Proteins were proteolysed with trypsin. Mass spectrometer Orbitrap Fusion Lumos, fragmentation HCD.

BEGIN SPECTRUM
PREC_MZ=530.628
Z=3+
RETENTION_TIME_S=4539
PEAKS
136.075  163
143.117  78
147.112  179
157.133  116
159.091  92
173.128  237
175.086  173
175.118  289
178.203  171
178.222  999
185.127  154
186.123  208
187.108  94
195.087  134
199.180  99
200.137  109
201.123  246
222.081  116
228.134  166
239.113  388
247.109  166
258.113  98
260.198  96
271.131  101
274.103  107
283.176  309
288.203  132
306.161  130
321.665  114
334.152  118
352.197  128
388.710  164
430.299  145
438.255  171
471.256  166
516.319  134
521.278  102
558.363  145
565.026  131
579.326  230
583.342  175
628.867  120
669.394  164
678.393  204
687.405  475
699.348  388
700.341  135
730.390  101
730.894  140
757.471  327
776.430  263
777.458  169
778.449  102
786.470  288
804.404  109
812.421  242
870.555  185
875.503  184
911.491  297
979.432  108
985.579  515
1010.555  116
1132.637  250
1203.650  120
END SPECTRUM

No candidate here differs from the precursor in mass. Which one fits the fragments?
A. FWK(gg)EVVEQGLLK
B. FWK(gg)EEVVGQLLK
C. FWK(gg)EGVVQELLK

The answer is FWK(gg)EVVEQGLLK, option A. Matched fragment ions of the b and y series: 9 for A, 5 for B and 4 for C.

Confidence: 99%
Interpreted peaks: {"147.112": "y1+", "159.091": "Imm-W", "260.198": "y2+", "306.161": "a2+", "334.152": "b2+", "430.299": "y4+", "558.363": "y5+", "628.867": "y10++", "669.394": "y6-H2O+", "687.405": "y6+", "786.470": "y7+", "804.404": "b5+"}